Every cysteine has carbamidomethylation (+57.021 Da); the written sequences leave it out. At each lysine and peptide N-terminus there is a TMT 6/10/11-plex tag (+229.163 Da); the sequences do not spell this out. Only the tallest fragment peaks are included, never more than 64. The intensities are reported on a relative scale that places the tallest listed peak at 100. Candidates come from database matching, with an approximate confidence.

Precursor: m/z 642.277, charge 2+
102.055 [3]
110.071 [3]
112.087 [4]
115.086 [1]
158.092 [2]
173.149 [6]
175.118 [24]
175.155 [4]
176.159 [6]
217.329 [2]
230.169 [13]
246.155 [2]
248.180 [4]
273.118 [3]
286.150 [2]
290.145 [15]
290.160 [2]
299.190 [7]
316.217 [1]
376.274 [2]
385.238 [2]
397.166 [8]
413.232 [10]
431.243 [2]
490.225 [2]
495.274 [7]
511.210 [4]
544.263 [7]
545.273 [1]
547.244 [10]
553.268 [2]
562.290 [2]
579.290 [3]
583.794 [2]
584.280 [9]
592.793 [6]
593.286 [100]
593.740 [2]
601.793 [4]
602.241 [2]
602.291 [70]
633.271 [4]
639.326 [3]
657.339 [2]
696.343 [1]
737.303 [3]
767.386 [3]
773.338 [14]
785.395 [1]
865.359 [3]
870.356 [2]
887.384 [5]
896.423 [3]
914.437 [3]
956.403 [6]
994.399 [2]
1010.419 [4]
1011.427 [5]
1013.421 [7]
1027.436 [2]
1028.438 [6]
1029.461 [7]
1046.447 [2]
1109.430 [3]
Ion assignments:
y1 +R: 175.118
y2 +D: 290.145
y4 +AE: 490.225
y5 +G: 547.244
y7 +PE: 773.338
y8 +N: 887.384
b1 +S(ph): 397.166
b2 +N: 511.210
b4 +PE: 737.303
b6 +GA: 865.359
b7 +E: 994.399
b8 +D: 1109.430
y1-NH3: 158.092
y2-NH3: 273.118
y8-NH3: 870.356
b2-H3PO4: 413.232
b4-H3PO4: 639.326
b5-H3PO4: 696.343
b6-H3PO4: 767.386
b7-H3PO4: 896.423
precursor-H3PO4^2: 593.286
precursor-H2O^2: 633.271
immonium E: 102.055
immonium R-NH3: 112.087
intact tag: 230.169
ID: S(ph)NPEGAEDR (almost certain, 99%)
Modified residues: phosphorylation on S1; Formula: C45[13C]4H80N14[15N]O23P; Theoretical neutral mass: 1282.5394 Da; Intensity explained: 54%; Bond coverage: 7 of 8; From protein: BRISC and BRCA1-A complex member 1 (babam1, Q6AXK4); Residues: 24-32; Organism: Danio rerio; Measured neutral mass: 1282.539 Da; Order not fixed by the main ion series: P3-E4

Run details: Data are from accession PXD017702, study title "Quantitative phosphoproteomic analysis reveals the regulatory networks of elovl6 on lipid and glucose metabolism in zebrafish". The sample derives from Danio rerio. The sample: material: liver; extract: IMAC phosphopeptide enrichment; tmt mix: wild type and elovl6 knockout livers. Cleaved with trypsin. Recorded with HCD fragmentation (instrument: Q Exactive Plus).